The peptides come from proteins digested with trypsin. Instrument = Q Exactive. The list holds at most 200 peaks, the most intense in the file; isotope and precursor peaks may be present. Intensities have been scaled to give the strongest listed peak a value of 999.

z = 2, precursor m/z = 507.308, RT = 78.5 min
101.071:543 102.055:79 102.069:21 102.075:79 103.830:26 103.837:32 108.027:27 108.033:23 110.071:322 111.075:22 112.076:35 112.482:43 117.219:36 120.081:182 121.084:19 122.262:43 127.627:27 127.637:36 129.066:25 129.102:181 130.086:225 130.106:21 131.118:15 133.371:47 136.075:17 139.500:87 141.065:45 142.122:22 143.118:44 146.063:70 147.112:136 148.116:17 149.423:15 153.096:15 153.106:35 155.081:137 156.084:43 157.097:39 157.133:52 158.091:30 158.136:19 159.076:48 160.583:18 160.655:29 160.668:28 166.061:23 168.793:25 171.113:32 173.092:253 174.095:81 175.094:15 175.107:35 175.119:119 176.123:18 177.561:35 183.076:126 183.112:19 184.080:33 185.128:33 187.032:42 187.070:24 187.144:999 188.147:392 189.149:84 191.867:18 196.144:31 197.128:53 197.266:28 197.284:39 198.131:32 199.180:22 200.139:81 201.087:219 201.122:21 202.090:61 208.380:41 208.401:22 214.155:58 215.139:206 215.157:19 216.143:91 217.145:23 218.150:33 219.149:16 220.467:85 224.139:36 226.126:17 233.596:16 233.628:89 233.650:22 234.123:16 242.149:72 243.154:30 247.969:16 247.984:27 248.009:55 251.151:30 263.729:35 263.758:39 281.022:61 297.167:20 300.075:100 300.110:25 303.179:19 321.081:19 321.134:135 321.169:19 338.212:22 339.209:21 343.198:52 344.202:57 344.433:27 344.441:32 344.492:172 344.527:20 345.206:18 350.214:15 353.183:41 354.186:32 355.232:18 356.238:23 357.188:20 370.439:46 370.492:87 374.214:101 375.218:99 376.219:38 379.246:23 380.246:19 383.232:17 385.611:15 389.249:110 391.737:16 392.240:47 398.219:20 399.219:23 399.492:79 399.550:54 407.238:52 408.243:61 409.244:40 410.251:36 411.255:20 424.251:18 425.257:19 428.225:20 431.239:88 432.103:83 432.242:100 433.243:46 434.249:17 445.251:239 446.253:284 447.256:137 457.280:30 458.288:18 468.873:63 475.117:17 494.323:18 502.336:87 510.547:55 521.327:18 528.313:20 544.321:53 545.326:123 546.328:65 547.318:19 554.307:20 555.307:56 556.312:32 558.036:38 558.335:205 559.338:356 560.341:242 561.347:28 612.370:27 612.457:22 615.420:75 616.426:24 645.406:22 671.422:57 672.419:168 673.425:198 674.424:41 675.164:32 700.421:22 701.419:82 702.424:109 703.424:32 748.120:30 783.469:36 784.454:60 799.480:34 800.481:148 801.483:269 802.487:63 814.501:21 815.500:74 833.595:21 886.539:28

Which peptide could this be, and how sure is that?
1. TLQLLAAGAR (99%)

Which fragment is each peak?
[(101.071, "immonium Q"), (102.075, "immonium Q isotope"), (158.091, "y_1-NH3"), (175.119, "y_1"), (176.123, "y_1 isotope"), (187.144, "a_2"), (197.128, "b_2-H2O"), (215.139, "b_2"), (303.179, "y_3"), (343.198, "b_3"), (355.232, "int LQL"), (357.188, "y_4-NH3"), (374.214, "y_4"), (428.225, "y_5-NH3"), (445.251, "y_5"), (558.335, "y_6"), (671.422, "y_7"), (799.480, "y_8")]

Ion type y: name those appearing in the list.
y1, y3, y4, y5, y6, y7 and y8.